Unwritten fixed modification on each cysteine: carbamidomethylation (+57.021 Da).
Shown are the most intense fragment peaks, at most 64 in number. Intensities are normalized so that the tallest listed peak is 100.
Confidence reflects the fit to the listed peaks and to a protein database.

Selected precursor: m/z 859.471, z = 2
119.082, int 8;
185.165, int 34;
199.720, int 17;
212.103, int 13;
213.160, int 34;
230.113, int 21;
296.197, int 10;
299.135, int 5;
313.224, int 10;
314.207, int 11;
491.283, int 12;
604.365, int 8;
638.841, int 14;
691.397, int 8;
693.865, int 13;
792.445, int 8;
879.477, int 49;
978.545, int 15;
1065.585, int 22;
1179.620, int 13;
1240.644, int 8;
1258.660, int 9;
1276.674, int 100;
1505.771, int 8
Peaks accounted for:
y13	1276.674
y9	879.477
a2	185.165
b2	213.160
y11	1065.585
int TQ	230.113
y10	978.545
y13++	638.841
int PN	212.103
y12	1179.620
y14-H2O++	693.865
y5	491.283
b3	314.207
b3-H2O	296.197
y13-H2O	1258.660
y6	604.365
y7	691.397
y8	792.445
y15	1505.771
int PNS	299.135
Call: VLTQPNSVSTSLGSTVK
Posterior probability: 99%
Close rivals: none close
PTMs: none; Calculated mass: 1716.9258 Da; Cleavages seen: 11 of 16; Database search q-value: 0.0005; Protein: Ig-like domain-containing protein (AC109901.2, D3ZE07); Location: 3-19; Termini: one end was not made by the enzyme; Stretches of unproven order: V1-L2, G13-K17

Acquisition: The sample comes from Rattus norvegicus. Proteolytic enzyme: trypsin.